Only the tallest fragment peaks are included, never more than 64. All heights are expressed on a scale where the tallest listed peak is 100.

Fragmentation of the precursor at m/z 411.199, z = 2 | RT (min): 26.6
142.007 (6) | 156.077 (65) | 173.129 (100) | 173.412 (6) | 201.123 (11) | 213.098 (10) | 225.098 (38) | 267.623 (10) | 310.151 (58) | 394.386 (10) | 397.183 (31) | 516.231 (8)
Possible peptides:
1) EPREPGH, 90%
Molecular formula: C34H52N12O12
Calculated monoisotopic mass: 820.3828 Da
Bond coverage: 3 of 6
From protein: Titin (TTN, Q8WZ42)
Taxon: Homo sapiens
Measured neutral mass: 820.383 Da
Ions assigned: 156.08 y(1); 213.10 y(2); 310.15 y(3)

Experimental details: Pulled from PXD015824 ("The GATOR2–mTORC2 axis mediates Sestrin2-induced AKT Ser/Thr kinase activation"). Sample from Homo sapiens. Proteins were proteolysed with trypsin. The fragmentation method was HCD, and the measurements were made on Orbitrap Fusion.